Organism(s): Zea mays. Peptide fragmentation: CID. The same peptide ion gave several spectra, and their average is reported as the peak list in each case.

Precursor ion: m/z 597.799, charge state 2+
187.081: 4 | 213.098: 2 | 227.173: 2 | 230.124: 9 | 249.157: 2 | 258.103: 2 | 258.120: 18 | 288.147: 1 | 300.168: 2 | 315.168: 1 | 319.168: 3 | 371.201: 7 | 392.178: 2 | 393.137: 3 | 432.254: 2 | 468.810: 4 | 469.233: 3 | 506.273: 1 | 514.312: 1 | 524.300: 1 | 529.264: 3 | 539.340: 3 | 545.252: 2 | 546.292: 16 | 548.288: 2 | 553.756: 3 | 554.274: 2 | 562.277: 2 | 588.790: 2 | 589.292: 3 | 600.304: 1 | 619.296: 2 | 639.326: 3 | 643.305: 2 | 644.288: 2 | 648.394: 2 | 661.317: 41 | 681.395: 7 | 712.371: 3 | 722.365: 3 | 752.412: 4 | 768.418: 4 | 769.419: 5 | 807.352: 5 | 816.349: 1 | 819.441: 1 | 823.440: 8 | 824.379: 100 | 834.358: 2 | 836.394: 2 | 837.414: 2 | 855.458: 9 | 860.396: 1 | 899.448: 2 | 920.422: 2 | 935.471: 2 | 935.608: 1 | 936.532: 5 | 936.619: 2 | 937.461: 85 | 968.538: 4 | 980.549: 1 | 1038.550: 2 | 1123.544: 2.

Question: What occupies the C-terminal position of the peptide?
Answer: That is arginine (R).

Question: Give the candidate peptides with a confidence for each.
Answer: AWLYDNLGSR
Certainty: 0.99

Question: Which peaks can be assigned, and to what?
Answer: 230.12 = a2+; 258.12 = b2+; 300.17 = internal-WL; 319.17 = y3+; 371.20 = b3+; 392.18 = internal-LYD; 393.14 = internal-YDN; 432.25 = y4+; 469.23 = y8++; 529.26 = y5-NH3+; 546.29 = y5+; 553.76 = y9-NH3++; 562.28 = y9++; 588.79 = prec-H2O++; 589.29 = prec-H2O++ M+1; 643.31 = y6-H2O+; 644.29 = y6-NH3+; 661.32 = y6+; 807.35 = y7-NH3+; 824.38 = y7+; 937.46 = y8+; 1123.54 = y9+

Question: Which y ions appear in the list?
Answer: y3, y4, y5, y6, y7, y8 and y9.